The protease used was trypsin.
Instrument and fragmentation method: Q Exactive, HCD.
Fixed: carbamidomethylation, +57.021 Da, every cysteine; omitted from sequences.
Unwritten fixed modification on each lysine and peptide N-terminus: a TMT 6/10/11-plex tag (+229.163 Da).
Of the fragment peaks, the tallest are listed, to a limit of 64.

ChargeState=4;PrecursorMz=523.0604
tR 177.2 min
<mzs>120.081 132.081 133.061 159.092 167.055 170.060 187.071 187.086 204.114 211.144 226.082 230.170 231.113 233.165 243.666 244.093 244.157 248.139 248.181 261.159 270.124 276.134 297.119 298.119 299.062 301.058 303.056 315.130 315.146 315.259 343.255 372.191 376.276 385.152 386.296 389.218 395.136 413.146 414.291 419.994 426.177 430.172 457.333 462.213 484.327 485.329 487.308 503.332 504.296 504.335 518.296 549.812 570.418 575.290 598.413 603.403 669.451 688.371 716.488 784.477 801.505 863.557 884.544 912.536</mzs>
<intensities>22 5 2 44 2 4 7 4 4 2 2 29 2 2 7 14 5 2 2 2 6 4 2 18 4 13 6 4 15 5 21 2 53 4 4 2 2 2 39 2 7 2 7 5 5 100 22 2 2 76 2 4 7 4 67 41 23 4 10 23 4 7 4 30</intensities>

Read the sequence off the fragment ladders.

From precursor m/z 523.0604 and charge 4+, the neutral mass comes to 2088.212 Da.

y-ion ladder, read starting at the C-terminus, from H2O plus a proton (19.018):
y1 376.276: +357.258 = K(+229.16)
y2 504.335: +128.059 = Q
y3 603.403: +99.068 = V
y4 716.488: +113.085 = L/I
y5 863.557: +147.069 = F
Subtract the last y ion from the whole peptide (MH+): 1225.66 = an unassigned stretch

From a start of one proton (1.007), the b ions read from the N-terminal end:
b1 343.255: +342.248 = L/I with the terminal +229.16
b2 414.291: +71.036 = A
b3 485.329: +71.038 = A
b4 598.413: +113.084 = L/I
b5 669.451: +71.038 = A
b6 784.477: +115.026 = D
b7 912.536: +128.059 = Q

b 912.536 plus y 863.557 differs from the neutral mass plus two protons by 314.13 = a gap consistent with Q + W

What the steps support is LAALADQ{314.13}FLVQK; they leave the rest open. I and L are not distinguished.

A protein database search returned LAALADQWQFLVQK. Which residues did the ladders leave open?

314.13 = WQ (calculated 314.138)
The whole peptide comes to 2088.214 Da, against 2088.212 measured.

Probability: 0.99
Ions assigned:
ion	m/z
y1	376.28
y2	504.34
y3	603.40
y4	716.49
y5	863.56
b1	343.26
b2	414.29
b3	485.33
b4	598.41
b5	669.45
b6	784.48
b7	912.54
y2-NH3	487.31
y2-NH3^2+	244.16
a1	315.26
a2	386.30
a3	457.33
a4	570.42
a7	884.54
internal-AD	187.07
internal-FL-CO	233.17
internal-DQ	244.09
internal-QF-CO	248.14
internal-FL	261.16
internal-QF	276.13
internal-ADQ	315.13
internal-QW	315.15
internal-QFL	389.22
internal-DQW	430.17
internal-WQF	462.21
F immonium	120.08
W immonium	159.09
tag ion	230.17